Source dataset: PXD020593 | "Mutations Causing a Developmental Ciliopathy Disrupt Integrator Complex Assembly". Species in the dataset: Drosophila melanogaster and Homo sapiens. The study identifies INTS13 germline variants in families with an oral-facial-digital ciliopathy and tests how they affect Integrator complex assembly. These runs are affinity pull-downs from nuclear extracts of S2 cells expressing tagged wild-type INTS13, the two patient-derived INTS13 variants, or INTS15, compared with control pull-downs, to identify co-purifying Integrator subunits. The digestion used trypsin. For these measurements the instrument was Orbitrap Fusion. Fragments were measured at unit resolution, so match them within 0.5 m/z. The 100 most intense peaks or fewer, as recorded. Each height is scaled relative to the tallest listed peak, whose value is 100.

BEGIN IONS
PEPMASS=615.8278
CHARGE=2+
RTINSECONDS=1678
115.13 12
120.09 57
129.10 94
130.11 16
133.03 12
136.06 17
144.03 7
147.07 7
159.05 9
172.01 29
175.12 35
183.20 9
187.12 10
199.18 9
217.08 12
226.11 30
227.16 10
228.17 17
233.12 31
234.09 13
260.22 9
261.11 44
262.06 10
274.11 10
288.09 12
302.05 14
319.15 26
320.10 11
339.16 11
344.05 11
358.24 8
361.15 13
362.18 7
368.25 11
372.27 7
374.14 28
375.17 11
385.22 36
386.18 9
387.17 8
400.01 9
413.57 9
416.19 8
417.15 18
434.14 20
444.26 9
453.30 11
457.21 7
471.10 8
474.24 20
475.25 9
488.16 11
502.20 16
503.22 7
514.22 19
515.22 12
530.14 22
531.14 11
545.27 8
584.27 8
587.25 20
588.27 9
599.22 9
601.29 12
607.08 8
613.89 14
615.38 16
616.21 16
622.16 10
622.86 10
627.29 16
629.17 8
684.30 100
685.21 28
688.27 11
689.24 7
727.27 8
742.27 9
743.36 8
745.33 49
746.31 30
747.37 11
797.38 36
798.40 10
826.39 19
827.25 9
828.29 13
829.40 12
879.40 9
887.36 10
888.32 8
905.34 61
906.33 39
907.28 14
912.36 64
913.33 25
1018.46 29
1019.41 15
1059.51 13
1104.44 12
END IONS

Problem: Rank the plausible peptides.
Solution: NGFDLGLEPLR (prob. 99%)

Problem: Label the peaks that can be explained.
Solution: 684.30 [y6]; 912.36 [y8]; 120.09 [imm F]; 385.22 [y3]; 797.38 [y7]; 175.12 [y1]; 172.01 [b2]; 685.21 [y6+i]; 319.15 [b3]; 913.33 [y8+i]; 530.14 [b5-NH3]; 434.14 [b4]; 514.22 [y4]; 417.15 [b4-NH3]; 627.29 [y5]; 302.05 [b3-NH3]; 828.29 [b8-H2O]; 1059.51 [y9]; 288.09 [y2]; 798.40 [y7+i]; 386.18 [y3+i]; 416.19 [b4-H2O]; 457.21 [y8^2]; 144.03 [a2]

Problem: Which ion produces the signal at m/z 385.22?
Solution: Assignment for m/z 385.22: y3, i.e. the last 3 residues (PLR), charge 1+.

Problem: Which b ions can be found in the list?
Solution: b2, b3 and b4.

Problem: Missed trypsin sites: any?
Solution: None were missed.

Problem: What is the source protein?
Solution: Heterochromatin protein 6 (HP6, Q9VR09, Drosophila melanogaster), residues 18 to 28.